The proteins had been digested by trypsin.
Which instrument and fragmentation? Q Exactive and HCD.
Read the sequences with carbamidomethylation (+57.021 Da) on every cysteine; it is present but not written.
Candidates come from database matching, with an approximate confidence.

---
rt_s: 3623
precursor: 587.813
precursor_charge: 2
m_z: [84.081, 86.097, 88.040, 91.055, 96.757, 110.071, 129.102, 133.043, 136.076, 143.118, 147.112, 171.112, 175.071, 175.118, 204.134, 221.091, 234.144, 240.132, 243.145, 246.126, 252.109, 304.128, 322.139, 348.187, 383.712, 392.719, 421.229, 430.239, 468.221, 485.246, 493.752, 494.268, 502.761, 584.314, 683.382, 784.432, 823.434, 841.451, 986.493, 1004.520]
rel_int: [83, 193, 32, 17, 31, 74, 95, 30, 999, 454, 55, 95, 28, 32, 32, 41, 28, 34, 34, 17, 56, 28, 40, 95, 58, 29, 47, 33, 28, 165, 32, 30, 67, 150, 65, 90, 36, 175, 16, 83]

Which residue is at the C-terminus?
K, that is, lysine.

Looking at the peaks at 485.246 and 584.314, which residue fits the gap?
Peak-to-peak difference 99.068; matches valine (V), residue mass 99.068.

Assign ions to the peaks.
147.112	y1 +K
234.144	y2 +S
348.187	y3 +N
485.246	y4 +H
584.314	y5 +V
683.382	y6 +V
784.432	y7 +T
392.719	y7++
841.451	y8 +G
421.229	y8++
1004.520	y9 +Y
502.761	y9++
171.112	b2 +GL
129.102	y1-H2O
468.221	y4-NH3
383.712	y7-H2O++
823.434	y8-H2O
493.752	y9-H2O++
143.118	a2
221.091	internal YG
252.109	internal HN
304.128	internal YGT-H2O
322.139	internal YGT
84.081	imm K-NH3
86.097	imm L/I
110.071	imm H
136.076	imm Y

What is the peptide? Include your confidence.
1) GLYGTVVHNSK	99%

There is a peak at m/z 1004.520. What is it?
m/z 1004.520 corresponds to y9, i.e. the last 9 residues (YGTVVHNSK), charge 1+.

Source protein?
Metallo-beta-lactamase domain-containing protein (TRIADDRAFT_37642, B3RTI2, Trichoplax adhaerens), residues 411 to 421.